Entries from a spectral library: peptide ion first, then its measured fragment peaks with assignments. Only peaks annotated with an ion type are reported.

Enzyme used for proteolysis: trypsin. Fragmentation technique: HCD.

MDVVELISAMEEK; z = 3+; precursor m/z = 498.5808
102.055	8	imm(E)
104.053	34	imm(M)
129.102	13	y1-H2O
130.086	7	y1-NH3
131.082	16	internal-SA-CO
147.113	14	y1
159.077	9	internal-SA
171.149	8	internal-VV-CO
175.090	4	internal-AM-CO
187.108	10	internal-DV-CO
199.144	8	internal-VV
201.123	7	internal-IS
203.085	4	internal-AM
215.103	10	internal-DV
219.080	4	a2
229.118	20	internal-VE
233.096	5	internal-ME-CO
243.134	4	internal-EL
247.075	29	b2
258.145	25	y2-H2O
259.093	5	internal-EE
261.091	15	internal-ME
276.156	25	y2
290.117	8	internal-SAM
314.171	9	internal-DVV
318.148	4	a3
328.187	8	internal-VVE
332.128	4	internal-AME
342.202	9	internal-VEL
346.143	38	b3
387.188	25	y3-H2O
390.134	7	internal-MEE
405.198	15	y3
417.217	7	a4
419.160	10	internal-SAME
443.215	16	internal-DVVE
445.212	15	b4
536.239	38	y4
546.260	6	a5
574.254	23	b5
607.276	25	y5
659.344	4	a6
676.297	5	y6-H2O
687.339	7	b6
694.308	100	y6
807.392	13	y7
ID confidence: secure